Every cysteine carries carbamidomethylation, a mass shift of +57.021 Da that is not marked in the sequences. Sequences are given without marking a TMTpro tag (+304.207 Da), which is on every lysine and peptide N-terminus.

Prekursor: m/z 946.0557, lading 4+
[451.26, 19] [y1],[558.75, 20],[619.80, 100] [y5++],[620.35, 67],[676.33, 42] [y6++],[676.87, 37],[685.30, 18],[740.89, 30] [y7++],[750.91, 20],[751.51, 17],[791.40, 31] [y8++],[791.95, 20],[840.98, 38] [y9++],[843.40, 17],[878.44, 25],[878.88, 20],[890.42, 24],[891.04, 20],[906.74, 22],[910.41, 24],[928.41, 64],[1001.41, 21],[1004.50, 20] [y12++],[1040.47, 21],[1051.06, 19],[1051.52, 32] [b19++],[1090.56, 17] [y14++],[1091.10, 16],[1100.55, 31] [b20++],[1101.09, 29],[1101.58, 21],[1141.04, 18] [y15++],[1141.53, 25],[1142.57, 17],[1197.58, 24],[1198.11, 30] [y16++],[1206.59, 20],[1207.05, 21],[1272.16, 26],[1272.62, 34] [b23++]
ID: TALLDAAGVASLLTTAEVVVTEIPKEEK (confidence 0.90)
Chemical formula: C151[13C]21H293N33[15N]6O53; Calculated mass: 3780.1958 Da; Mass error: -0.5 ppm; Intensity explained: 40%; Bonds covered: 10 of 27; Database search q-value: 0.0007; Protein: 60 kDa heat shock protein, mitochondrial (HSPD1, P10809)

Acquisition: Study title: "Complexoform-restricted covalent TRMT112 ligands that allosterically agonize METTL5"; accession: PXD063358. The sample was taken from Homo sapiens. Chemical proteomic (activity-based protein profiling) study of bicyclopyrrolidine acrylamide stereoprobes to find proteins they engage stereoselectively in human cancer cells, leading to a TRMT112 ligand that acts only in the METTL5 complex. These runs are fractions of one TMT multiplex from protein-directed ABPP in Ramos cells pretreated with non-alkyne competitors or DMSO and then with stereomatched alkyne probes. Sample details: strain: Ramos; material: cells; extract: streptavidin enrichment of probe-labelled proteins (protein-directed ABPP); method: TMT multiplex, MS3, Orbitrap; multiplexed conditions: DMSO or competitors FWG-1A, FWG-1B, FWG-2A, FWG-2B (50 µM, 3 h) followed by alkyne probes FWG-3A, FWG-3B, FWG-4A, FWG-4B (10 µM, 1 h); fraction: 09. The digestion used trypsin. The technique used to fragment the peptides was CID. Fragment m/z values are accurate only to about 0.5.